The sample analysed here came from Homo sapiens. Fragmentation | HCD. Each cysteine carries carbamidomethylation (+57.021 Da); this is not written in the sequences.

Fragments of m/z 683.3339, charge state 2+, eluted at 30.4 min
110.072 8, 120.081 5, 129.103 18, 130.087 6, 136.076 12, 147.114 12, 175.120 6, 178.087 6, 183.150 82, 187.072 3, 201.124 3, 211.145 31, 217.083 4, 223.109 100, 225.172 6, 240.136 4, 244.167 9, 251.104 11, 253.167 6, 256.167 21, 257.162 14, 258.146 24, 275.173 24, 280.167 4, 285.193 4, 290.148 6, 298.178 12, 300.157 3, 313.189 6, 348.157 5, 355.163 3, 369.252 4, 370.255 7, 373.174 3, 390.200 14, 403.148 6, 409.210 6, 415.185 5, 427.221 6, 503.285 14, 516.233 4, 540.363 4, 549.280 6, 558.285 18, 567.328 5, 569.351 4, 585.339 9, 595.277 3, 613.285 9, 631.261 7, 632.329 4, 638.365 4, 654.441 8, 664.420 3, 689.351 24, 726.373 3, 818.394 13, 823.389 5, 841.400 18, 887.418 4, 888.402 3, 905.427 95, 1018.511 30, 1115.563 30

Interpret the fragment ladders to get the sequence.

Precursor: m/z 683.3339; charge: 2+; neutral mass: 1364.653 Da.

y series (read from the C-terminus; start 19.018, water plus a proton):
y1 147.114: +128.096 = K
y2 275.173: +128.059 = Q
y3 390.200: +115.027 = D
y4 503.285: +113.085 = L/I
y5 632.329: +129.044 = a gap consistent with E
y6 689.351: +57.022 = G
y7 818.394: +129.043 = E
y8 905.427: +87.033 = S
y9 1018.511: +113.084 = L/I
y10 1115.563: +97.052 = P
MH+ exceeds the last y ion by 250.10, corresponding to possibly S + Y

b series, N-terminal end first, starting from the mass of a proton (1.007):
b2 251.104: +250.097 = possibly S + Y
b3 348.157: +97.053 = P

Putting the steps together: [250.097 Da]PLSEG[129.044 Da]LDQK. This is not a full sequence. Read L as L or I.

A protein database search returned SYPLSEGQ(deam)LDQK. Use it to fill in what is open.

The gap of 250.097 is SY, calculated 250.095.
The gap of 129.044 is Q(deam), calculated 129.043.
Total: 1364.646 Da calculated, 1364.653 Da from the precursor.

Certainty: almost certain, 99%
Peak assignments:
m/z 223.109: a2
m/z 905.427: y8
m/z 183.150: internal PL-CO
m/z 211.145: internal PL
m/z 1018.511: y9
m/z 1115.563: y10
m/z 689.351: y6
m/z 275.173: y2
m/z 258.146: y2-NH3
m/z 558.285: y10^2+
m/z 129.103: y1-H2O
m/z 503.285: y4
m/z 390.200: y3
m/z 257.162: y2-H2O
m/z 818.394: y7
m/z 298.178: internal PLS
m/z 136.076: imm. Y
m/z 147.114: y1
m/z 251.104: b2
m/z 613.285: internal PLSEGQ(deam)
m/z 549.280: y10-H2O^2+
m/z 130.087: y1-NH3
m/z 427.221: internal PLSE
m/z 403.148: internal SEGQ(deam)
m/z 348.157: b3
m/z 415.185: internal GQ(deam)LD
m/z 887.418: y8-H2O
m/z 632.329: y5
m/z 280.167: internal PLS-H2O
m/z 217.083: internal SE
m/z 300.157: internal GQ(deam)L
m/z 187.072: internal EG
m/z 888.402: y8-NH3
m/z 373.174: y3-NH3
m/z 201.124: internal LS